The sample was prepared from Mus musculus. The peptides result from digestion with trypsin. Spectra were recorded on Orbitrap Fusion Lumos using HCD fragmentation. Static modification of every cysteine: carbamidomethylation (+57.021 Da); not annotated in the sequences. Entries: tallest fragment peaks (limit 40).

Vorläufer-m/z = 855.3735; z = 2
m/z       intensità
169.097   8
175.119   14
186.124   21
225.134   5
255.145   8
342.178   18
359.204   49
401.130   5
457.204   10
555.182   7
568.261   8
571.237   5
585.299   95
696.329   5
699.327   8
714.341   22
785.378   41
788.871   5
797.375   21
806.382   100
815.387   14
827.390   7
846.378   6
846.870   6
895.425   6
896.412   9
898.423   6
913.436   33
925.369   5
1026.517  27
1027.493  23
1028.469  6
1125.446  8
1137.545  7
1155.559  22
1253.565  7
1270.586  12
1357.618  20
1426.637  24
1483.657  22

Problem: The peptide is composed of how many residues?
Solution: It has 15 residues.

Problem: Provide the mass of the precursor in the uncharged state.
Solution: Evaluating 2 × (m/z − 1.00728) gives 1708.732 Da.

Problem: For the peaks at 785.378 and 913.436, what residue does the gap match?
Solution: A residue mass of 128.059, that of glutamine (Q), matches the observed gap of 128.058.

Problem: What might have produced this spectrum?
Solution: KGS[Phospho]SDELQAEPEPSR (95%)

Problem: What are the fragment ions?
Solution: 806.382 is precursor-H3PO4(2+), 585.299 is y5, 359.204 is y3, 785.378 is y7, 913.436 is y8, 1026.517 is y9, 1426.637 is y13-H3PO4, 1155.559 is y10, 714.341 is y6, 1483.657 is y14-H3PO4, 186.124 is b2, 1357.618 is y12, 342.178 is b4-H3PO4, 175.119 is y1, 1270.586 is y11, 457.204 is b5-H3PO4, 896.412 is y8-NH3, 169.097 is b2-NH3, 255.145 is b3-H3PO4, 699.327 is b7-H3PO4, 1125.446 is b10, 827.390 is b8-H3PO4, 1253.565 is b12-H3PO4, 555.182 is b5, 1137.545 is y10-H2O, 898.423 is b9-H3PO4, 895.425 is y8-H2O, 696.329 is y6-H2O, 925.369 is b8

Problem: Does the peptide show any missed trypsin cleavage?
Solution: missed=1; after K1.